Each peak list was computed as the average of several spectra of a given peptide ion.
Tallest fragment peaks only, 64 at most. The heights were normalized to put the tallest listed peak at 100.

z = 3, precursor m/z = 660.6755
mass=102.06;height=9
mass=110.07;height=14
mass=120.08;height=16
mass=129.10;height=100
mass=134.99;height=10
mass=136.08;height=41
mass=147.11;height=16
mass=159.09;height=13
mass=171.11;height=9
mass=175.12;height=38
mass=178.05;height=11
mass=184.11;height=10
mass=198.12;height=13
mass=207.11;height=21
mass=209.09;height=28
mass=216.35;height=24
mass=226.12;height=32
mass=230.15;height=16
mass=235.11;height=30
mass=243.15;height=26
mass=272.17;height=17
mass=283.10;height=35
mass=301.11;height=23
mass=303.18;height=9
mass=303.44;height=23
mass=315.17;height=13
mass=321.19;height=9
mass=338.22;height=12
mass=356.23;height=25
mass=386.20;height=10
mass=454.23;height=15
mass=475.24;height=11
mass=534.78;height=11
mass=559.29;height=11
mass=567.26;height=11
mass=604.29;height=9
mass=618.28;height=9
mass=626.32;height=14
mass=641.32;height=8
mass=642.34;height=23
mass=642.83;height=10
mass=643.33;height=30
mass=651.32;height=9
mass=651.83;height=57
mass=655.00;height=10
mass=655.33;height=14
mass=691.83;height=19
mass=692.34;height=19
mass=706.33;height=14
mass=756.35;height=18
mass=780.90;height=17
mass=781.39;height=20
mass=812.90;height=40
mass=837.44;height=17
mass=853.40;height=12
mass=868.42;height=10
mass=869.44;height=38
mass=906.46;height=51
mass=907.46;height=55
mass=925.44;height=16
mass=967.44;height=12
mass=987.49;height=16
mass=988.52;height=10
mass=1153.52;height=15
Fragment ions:
175.12,y(1) +R
303.18,y(2) +Q
559.29,y(4) +QQ
706.33,y(5) +M(ox)
853.40,y(6) +F
967.44,y(7) +N
1153.52,y(8) +W
641.32,y(9)++ +K
691.83,y(10)++ +T
756.35,y(11)++ +E
812.90,y(12)++ +L
869.44,y(13)++ +L
243.15,b(2) +NK
356.23,b(3) +L
780.90,y(12)-CH4SO++
837.44,y(13)-CH4SO++
226.12,b(2)-NH3
338.22,b(3)-H2O
655.00,parent-NH3+++
102.06,imm(E)
120.08,imm(F)
159.09,imm(W)
655.33,parent-NH3+++ iso1
692.34,y(10)++ iso1
781.39,y(12)-CH4SO++ iso1
Call: NKLLETKWNFM(ox)QQQR, near certain
Mods: oxidation on M11; Chemical formula: C87H138N26O25S; Calculated monoisotopic mass: 1979.0047 Da; Bonds covered: 12 of 14; Order not shown by the fragments: N1-K2

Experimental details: Organism: Escherichia coli. Fragmentation: HCD.